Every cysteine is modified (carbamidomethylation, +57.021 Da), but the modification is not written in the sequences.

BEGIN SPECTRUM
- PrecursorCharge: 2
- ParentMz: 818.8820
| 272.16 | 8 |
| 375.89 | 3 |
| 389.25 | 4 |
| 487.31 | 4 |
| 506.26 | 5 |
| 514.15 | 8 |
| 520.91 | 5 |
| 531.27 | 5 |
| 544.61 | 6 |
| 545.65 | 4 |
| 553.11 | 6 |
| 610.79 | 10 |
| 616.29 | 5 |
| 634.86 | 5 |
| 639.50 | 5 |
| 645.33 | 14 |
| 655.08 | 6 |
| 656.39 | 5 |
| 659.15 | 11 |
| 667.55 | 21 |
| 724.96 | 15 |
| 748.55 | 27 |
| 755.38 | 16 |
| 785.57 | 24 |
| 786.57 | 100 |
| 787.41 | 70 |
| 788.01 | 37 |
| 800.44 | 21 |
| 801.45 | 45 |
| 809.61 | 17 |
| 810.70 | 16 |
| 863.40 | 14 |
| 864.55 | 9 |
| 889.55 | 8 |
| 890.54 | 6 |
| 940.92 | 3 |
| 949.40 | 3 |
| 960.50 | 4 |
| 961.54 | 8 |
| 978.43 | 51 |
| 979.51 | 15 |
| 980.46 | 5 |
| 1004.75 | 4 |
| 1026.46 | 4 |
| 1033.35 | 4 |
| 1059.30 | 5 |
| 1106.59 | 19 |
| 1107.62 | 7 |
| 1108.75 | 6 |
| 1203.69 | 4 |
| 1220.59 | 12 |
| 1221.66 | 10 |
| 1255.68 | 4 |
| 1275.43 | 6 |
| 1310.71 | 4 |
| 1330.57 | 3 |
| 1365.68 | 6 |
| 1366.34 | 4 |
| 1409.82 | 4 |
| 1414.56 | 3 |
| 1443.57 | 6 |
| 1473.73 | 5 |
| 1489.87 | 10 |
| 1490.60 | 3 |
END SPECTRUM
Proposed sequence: STDLNKDDNQSFPR (confidence 0.99)
Elemental formula: C67H105N21O27
Precursor mass error: +0.3 ppm
Backbone bonds with an ion: 9 of 13
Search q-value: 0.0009
Organism: Homo sapiens
Measured neutral mass: 1635.749 Da
Ion assignments: 272.16 = y2, 389.25 = a4, 506.26 = y4, 514.15 = b5-NH3, 531.27 = b5, 610.79 = y10^2, 616.29 = y5-H2O, 667.55 = y11^2, 724.96 = y12^2, 748.55 = y6, 863.40 = y7, 864.55 = y7 M+1, 889.55 = b8, 960.50 = y8-H2O, 978.43 = y8, 979.51 = y8 M+1, 1106.59 = y9, 1107.62 = y9 M+1, 1220.59 = y10, 1221.66 = y10 M+1, 1365.68 = b12

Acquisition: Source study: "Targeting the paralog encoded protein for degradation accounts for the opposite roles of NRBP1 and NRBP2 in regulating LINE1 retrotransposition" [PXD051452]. Sample: Homo sapiens. The sample: strain: MCF-7; material: cells; extract: immunoprecipitate, in-gel trypsin digest. enzyme=trypsin. The fragment scans are low resolution (about ±0.5 m/z).